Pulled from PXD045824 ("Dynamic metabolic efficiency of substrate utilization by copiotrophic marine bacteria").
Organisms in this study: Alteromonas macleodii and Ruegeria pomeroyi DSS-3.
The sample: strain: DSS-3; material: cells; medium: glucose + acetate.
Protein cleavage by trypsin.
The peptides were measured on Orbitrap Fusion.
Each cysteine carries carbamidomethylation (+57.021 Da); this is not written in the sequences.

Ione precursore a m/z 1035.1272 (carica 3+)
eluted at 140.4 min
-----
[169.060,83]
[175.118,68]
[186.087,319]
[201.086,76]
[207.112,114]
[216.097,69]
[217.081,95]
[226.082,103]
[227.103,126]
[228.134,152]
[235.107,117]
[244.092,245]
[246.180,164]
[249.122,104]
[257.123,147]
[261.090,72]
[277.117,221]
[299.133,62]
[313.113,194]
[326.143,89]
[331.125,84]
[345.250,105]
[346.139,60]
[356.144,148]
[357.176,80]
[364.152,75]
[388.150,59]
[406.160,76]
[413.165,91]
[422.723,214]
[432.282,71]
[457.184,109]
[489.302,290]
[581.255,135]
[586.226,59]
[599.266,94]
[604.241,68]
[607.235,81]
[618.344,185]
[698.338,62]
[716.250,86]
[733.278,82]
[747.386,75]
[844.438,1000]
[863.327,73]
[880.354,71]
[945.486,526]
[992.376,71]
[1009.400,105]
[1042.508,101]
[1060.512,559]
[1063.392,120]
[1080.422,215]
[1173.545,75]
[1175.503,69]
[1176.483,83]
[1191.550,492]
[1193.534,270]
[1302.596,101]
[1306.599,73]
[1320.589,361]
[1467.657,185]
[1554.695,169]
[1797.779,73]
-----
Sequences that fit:
- ANASMEEFEALLNESFEMDTPEEGSVVK	almost certain, 99%
Elemental formula: C132H203N31O51S2; Calculated monoisotopic mass: 3102.3686 Da; Share of listed intensity explained: 93%; Backbone bonds with an ion: 21 of 27; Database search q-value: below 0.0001
Fragment assignments: y8 at 844.438; y10 at 1060.512; y9 at 945.486; y11 at 1191.550; y12 at 1320.589; b2 at 186.087; y5 at 489.302; internal NE at 244.092; internal EF at 277.117; b10 at 1080.422; y8++ at 422.723; internal NES-H2O at 313.113; y6 at 618.344; y13 at 1467.657; y14 at 1554.695; y2 at 246.180; internal LN at 228.134; internal PEE at 356.144; b3 at 257.123; internal PE at 227.103; b10-NH3 at 1063.392; internal SF at 235.107; internal SF-CO at 207.112; b5-H2O at 457.184; y3 at 345.250; b9 at 1009.400; internal EF-CO at 249.122; internal NE-H2O at 226.082; y10-H2O at 1042.508; y12-H2O at 1302.596; internal ES at 217.081; internal PEEGSV at 599.266; internal PEEG at 413.165; b4-H2O at 326.143; b7-NH3 at 716.250; internal NES at 331.125; b2-NH3 at 169.060; b11-NH3 at 1176.483; b7 at 733.278; internal LNE at 357.176; internal EEF at 406.160; internal EA at 201.086; internal ESF at 364.152; y7 at 747.386; y11-H2O at 1173.545; b12 at 1306.599; y16 at 1797.779; b8-NH3 at 863.327; internal ME at 261.090; y4 at 432.282; b9-NH3 at 992.376; b8 at 880.354; internal NE-CO at 216.097; b11-H2O at 1175.503; b6 at 604.241; internal ESF-H2O at 346.139; b6-H2O at 586.226; internal EEF-H2O at 388.150